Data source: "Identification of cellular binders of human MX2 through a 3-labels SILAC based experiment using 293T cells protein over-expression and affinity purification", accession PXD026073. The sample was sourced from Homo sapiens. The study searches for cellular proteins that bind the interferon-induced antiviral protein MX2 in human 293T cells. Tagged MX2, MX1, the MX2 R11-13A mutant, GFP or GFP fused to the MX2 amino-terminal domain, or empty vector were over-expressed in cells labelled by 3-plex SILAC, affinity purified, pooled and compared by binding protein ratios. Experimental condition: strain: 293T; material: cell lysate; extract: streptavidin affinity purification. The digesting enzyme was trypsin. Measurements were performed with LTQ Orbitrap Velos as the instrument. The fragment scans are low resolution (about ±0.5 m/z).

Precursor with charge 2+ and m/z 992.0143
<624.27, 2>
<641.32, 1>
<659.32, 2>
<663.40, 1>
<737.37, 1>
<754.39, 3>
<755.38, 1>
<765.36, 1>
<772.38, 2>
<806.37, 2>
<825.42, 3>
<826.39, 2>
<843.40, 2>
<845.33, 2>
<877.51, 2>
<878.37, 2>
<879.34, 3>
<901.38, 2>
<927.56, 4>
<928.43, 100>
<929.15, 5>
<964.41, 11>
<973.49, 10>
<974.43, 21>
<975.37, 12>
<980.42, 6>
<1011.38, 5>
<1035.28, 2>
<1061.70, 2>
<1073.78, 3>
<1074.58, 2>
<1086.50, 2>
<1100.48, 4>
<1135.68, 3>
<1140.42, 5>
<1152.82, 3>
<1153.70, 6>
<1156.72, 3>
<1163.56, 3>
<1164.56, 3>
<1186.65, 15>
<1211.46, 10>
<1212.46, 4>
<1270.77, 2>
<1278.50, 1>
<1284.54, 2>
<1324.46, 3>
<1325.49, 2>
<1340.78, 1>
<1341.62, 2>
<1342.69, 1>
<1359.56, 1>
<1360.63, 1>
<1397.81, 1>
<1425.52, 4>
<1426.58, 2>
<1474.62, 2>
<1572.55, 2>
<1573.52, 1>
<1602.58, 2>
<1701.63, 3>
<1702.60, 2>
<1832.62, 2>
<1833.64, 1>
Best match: SPLLFTLAENC(+57.02)IDQVMK(+4.03)
Confidence in the match: probable
Not ruled out: -
PTMs: carbamidomethylation on C11 and a SILAC label on K17
Theoretical neutral mass: 1982.0155 Da
Error: -0.7 ppm
From protein: Tetratricopeptide repeat protein 27 (TTC27, Q6P3X3)
Protein positions: 200-216
Taxon: Homo sapiens
Observed mass: 1982.014 Da
Peaks accounted for: {"y5": 624.27, "y8": 1011.38, "y9": 1140.42, "y10": 1211.46, "y11": 1324.46, "y12": 1425.52, "y13": 1572.55, "b6": 659.32, "b7": 772.38, "b8": 843.40, "b10": 1086.50, "b12": 1359.56, "b13": 1474.62, "b14": 1602.58, "b15": 1701.63, "y7-H2O": 879.34, "b6-H2O": 641.32, "b7-H2O": 754.39, "b8-H2O": 825.42, "b12-H2O": 1341.62, "b7-H2O isotope": 755.38, "b8-H2O isotope": 826.39, "y10 isotope": 1212.46, "y11 isotope": 1325.49, "b12-H2O isotope": 1342.69, "b12 isotope": 1360.63, "y12 isotope": 1426.58, "y13 isotope": 1573.52, "b15 isotope": 1702.60}